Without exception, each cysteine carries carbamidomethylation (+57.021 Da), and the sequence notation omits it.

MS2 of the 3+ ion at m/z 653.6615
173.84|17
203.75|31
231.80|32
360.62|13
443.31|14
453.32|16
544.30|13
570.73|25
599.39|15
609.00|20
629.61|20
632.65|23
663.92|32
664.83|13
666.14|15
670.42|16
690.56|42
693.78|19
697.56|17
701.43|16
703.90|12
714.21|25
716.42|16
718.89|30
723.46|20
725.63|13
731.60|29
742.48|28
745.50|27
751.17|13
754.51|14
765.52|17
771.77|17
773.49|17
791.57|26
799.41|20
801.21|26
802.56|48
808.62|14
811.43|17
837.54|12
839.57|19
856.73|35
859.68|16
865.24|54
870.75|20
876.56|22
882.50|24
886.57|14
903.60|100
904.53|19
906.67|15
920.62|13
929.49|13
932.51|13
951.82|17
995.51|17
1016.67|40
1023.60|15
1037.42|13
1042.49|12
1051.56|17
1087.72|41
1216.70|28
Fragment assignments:
y6 731.60
y7 +A 802.56
y8 +T 903.60
y9 +I 1016.67
y10 +A 1087.72
y10^2 544.30
y11 +E 1216.70
y11^2 609.00
y12^2 +Y 690.56
y15^2 +EGY 865.24
y16^2 +E 929.49
y8-17 886.57
y8 isotope 904.53
Match: TEEGYYEAITAVELKSR - 0.99
Mods: none | Monoisotopic mass: 1957.9633 Da | Precursor mass error: -0.3 ppm | Backbone bonds with an ion: 9 of 16 | Protein match: Titin (TTN, A0ABM5EUM0) | Position in protein: 1951-1967 | Order not fixed by the main ion series: E3-Y5, V12-R17

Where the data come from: The specimen is from Pogona vitticeps. The peptides come from proteins digested with trypsin. Measurements were performed with Orbitrap Fusion Lumos as the instrument. Fragment m/z values are accurate only to about 0.5.